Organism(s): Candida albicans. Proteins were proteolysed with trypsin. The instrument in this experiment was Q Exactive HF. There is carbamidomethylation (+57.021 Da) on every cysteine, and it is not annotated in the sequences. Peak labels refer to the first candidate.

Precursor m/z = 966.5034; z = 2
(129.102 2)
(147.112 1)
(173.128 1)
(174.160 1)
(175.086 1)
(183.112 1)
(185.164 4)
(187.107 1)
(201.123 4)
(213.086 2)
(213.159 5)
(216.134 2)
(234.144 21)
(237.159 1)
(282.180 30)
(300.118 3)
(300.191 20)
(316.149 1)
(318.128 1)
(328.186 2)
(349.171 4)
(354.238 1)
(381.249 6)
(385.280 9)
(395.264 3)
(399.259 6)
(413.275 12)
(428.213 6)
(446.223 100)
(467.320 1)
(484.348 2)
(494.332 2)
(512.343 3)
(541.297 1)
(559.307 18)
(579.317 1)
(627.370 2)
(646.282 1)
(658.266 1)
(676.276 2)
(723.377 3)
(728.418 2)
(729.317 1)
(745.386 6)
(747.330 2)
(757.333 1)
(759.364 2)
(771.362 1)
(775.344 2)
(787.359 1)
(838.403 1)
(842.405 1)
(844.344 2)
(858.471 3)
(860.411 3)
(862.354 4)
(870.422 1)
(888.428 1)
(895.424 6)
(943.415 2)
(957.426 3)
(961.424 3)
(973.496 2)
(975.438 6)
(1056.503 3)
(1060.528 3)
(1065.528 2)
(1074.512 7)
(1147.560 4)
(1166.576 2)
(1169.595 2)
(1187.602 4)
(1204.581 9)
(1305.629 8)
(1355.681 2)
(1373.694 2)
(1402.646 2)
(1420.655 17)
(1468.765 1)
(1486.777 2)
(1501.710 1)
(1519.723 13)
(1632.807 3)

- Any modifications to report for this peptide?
  No reportable modification.

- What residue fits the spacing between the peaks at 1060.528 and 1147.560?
  The match is serine (S): gap 87.032, residue mass 87.032.

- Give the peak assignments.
  129.102: y1-H2O
147.112: y1
173.128: a2
183.112: b2-H2O
185.164: int VI-CO
187.107: int SV
201.123: b2
213.086: int PD
213.159: int VI
216.134: y2-H2O
234.144: y2
282.180: b3-H2O
300.118: int PDS
300.191: b3
316.149: int VDT
328.186: int IVD
349.171: y3
385.280: a4
395.264: b4-H2O
399.259: int SVIV
413.275: b4
428.213: y4-H2O
446.223: y4
484.348: a5
494.332: b5-H2O
512.343: b5
541.297: y5-H2O
559.307: y5
627.370: b6
728.418: b7
745.386: y6
858.471: y7
973.496: y8
1060.528: y9
1147.560: y10
1169.595: b12-H2O
1187.602: b12
1204.581: y11
1305.629: y12
1355.681: b13-H2O
1373.694: b13
1402.646: y13-H2O
1420.655: y13
1468.765: b14-H2O
1486.777: b14
1501.710: y14-H2O
1519.723: y14
1632.807: y15

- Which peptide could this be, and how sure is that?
  LSVIVDTGSSDLWIPDSK (prob. 99%)